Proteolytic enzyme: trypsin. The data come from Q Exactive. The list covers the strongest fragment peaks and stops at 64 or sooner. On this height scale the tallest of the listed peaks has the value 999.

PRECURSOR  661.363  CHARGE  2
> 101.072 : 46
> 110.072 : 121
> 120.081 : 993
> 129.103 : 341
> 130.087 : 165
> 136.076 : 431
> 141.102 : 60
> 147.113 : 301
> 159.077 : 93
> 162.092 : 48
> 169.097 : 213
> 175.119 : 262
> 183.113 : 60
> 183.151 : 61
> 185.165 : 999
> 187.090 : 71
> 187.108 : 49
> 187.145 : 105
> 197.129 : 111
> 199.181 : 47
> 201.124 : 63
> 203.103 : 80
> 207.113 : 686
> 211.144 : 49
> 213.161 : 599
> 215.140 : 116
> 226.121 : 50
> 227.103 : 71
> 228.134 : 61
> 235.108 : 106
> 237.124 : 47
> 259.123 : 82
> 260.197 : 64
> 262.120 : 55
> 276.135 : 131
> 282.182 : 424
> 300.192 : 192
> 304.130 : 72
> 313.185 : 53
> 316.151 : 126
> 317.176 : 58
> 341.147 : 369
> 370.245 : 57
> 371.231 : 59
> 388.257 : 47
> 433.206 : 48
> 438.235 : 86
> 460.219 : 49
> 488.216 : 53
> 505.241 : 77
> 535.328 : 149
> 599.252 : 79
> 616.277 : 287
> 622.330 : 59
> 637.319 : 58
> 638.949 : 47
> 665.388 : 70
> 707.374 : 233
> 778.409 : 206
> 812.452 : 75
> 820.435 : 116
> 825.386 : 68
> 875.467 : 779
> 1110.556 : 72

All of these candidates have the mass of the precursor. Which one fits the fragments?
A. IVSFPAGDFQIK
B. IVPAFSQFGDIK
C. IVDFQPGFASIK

Option A. Counting the matched b and y ions gives 10 for A, 4 for B and 3 for C.

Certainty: firm
Fragment assignments: 147.11 y1 | 260.20 y2 | 388.26 y3 | 535.33 y4 | 707.37 y6 | 778.41 y7 | 875.47 y8 | 438.24 y8^2+ | 213.16 b2 | 300.19 b3 | 129.10 y1-H2O | 130.09 y1-NH3 | 370.25 y3-H2O | 371.23 y3-NH3 | 282.18 b3-H2O | 185.17 a2 | 141.10 int PA-CO | 169.10 int PA | 187.11 int VS | 207.11 int SF-CO | 226.12 int PAG | 235.11 int SF | 276.14 int FQ | 341.15 int PAGD | 488.22 int PAGDF | 616.28 int PAGDFQ | 101.07 imm Q | 120.08 imm F